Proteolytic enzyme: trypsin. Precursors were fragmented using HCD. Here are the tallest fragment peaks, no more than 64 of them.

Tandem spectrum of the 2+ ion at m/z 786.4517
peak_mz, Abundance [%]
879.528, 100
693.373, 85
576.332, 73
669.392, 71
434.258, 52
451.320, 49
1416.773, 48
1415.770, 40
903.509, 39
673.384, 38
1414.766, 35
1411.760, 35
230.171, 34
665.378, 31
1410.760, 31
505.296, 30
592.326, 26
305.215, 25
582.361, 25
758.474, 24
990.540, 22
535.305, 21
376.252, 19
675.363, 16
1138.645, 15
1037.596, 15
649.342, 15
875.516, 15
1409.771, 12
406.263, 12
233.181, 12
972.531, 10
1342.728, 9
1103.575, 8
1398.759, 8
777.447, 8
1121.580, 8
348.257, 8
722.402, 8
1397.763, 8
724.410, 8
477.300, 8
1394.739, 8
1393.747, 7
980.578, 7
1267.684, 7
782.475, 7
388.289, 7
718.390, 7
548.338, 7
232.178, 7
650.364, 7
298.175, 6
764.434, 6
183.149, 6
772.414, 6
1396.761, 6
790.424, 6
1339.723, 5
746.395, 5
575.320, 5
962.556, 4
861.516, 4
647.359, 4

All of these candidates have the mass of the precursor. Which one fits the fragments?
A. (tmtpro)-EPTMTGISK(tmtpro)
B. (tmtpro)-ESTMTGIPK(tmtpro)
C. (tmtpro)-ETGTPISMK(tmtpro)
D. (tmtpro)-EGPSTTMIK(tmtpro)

C fits best. Counting the matched b and y ions gives 4 for A, 4 for B, 16 for C and 5 for D.

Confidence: almost certain
Assignments: 879.528 is y5 | 693.373 is b4 | 669.392 is y3 | 434.258 is b1 | 451.320 is y1 | 903.509 is b6 | 665.378 is a4 | 592.326 is b3 | 305.215 is whole tag | 582.361 is y2 | 990.540 is b7 | 535.305 is b2 | 675.363 is b4-H2O | 1138.645 is y8 | 1037.596 is y7 | 875.516 is a6 | 406.263 is a1 | 972.531 is b7-H2O | 1103.575 is b8-H2O | 777.447 is parent-H2O++ | 1121.580 is b8 | 980.578 is y6 | 782.475 is y4 | 298.175 is internal-PIS | 772.414 is b5-H2O | 790.424 is b5 | 861.516 is y5-H2O